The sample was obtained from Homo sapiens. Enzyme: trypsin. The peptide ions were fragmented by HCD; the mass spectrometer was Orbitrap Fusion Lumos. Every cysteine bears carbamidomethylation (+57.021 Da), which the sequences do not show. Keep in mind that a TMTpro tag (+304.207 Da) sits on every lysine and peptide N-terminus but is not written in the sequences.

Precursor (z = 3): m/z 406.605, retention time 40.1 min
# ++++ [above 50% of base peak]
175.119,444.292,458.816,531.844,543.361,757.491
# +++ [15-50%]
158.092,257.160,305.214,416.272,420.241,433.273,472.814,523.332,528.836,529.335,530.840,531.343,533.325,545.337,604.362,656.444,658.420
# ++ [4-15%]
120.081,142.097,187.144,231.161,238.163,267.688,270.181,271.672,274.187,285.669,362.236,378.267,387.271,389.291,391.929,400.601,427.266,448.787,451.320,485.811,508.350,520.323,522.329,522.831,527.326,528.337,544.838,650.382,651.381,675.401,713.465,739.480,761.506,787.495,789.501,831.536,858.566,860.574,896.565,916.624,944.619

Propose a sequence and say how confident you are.
RTLVGLVR (secure)

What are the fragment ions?
158.09 (y1-NH3), 175.12 (y1), 231.16 (b1++), 257.16 (y2-NH3), 270.18 (LVG internal), 274.19 (y2), 305.21 (whole tag), 387.27 (y3), 400.60 (parent-H2O+++), 416.27 (b5++), 427.27 (y4-NH3), 444.29 (y4), 472.81 (b6++), 543.36 (y5), 545.34 (b2-NH3), 656.44 (y6), 658.42 (b3-NH3), 739.48 (y7-H2O), 757.49 (y7), 831.54 (b5), 916.62 (a6), 944.62 (b6)

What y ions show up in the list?
y1, y2, y3, y4, y5, y6 and y7.